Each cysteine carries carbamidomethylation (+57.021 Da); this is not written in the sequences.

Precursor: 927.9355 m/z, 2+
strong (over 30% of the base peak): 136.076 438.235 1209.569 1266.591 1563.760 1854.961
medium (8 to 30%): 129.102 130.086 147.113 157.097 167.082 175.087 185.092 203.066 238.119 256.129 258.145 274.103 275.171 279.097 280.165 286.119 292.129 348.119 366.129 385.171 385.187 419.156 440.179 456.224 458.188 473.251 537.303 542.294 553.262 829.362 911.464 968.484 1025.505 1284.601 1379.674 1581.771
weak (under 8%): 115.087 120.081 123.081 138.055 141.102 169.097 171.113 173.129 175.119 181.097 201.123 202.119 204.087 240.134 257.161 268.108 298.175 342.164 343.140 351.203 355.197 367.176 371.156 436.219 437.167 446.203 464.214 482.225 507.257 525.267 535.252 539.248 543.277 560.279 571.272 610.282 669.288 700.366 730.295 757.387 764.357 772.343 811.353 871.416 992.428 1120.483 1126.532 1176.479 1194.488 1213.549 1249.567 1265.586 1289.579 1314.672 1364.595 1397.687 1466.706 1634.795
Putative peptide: SDAPSIGW(+15.99)GGPGGYVYQK
Estimated probability: 0.75
Neutral mass: 1853.856 Da
Peaks accounted for:
1563.760,y_15-H2O
438.235,y_3
136.076,immonium Y
440.179,b_5-H2O
1284.601,y_12
274.103,b_3
280.165,internal-PSI-H2O
1025.505,y_10
147.113,y_1
537.303,y_4
553.262,b_6-H2O
258.145,y_2-NH3
911.464,y_8
968.484,y_9
203.066,b_2
129.102,y_1-H2O
275.171,y_2
130.086,y_1-NH3
1581.771,y_15
256.129,internal-APS
458.188,b_5
238.119,internal-APS-H2O
298.175,internal-PSI
1466.706,y_14-H2O
371.156,b_4
257.161,y_2-H2O
355.197,internal-PSIG
700.366,y_5
543.277,a_6
571.272,b_6
757.387,y_6
610.282,b_7-H2O
1634.795,y_16-H2O
1397.687,y_13

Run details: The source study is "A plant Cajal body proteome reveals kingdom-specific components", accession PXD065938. The sample originates from Nicotiana benthamiana. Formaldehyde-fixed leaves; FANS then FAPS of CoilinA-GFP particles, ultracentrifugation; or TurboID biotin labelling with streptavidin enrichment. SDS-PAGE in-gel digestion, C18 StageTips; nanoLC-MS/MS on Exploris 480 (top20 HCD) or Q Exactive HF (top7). Recorded for this sample: material: leaf; extract: streptavidin-enriched biotinylated proteins; treatment: biotin labelling; method: Q Exactive HF, top7; pooled peak list. The proteins were cleaved with trypsin. Note that fragments of known charge are reported as if singly charged.